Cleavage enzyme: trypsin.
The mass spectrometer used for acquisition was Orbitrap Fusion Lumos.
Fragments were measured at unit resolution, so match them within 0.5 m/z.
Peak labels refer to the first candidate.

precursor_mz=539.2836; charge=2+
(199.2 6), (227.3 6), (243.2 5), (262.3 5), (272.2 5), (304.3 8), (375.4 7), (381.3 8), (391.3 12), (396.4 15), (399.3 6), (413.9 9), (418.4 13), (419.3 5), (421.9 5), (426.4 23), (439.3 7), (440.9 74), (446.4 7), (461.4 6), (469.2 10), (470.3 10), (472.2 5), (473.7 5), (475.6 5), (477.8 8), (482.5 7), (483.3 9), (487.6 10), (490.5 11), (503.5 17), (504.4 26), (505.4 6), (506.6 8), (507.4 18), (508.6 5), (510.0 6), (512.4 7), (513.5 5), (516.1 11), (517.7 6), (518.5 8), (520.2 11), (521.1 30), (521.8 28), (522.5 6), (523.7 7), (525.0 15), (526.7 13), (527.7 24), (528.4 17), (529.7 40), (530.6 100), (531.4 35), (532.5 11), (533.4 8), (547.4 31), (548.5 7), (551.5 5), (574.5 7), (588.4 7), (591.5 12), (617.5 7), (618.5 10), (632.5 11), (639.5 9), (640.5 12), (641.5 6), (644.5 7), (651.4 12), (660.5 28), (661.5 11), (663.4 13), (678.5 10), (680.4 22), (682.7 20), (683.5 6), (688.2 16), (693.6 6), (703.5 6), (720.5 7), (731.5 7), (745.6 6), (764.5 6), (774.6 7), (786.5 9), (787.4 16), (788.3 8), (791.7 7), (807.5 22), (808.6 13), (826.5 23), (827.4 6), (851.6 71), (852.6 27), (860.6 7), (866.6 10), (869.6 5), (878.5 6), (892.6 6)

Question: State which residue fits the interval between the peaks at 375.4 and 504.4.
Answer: The gap is 129.0, which matches glutamate (E), residue mass 129.0.

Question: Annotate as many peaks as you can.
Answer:
y2: 304.3
y3: 375.4
y4: 504.4
y7: 851.6
y7^2+: 426.4
b2: 227.3
b6: 703.5
a2: 199.2
p-H2O^2+: 530.6
y4 M+1: 505.4
y7 M+1: 852.6

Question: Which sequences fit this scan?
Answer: LISM(+15.99)IEAER, good, 95%

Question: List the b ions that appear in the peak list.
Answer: b2 and b6.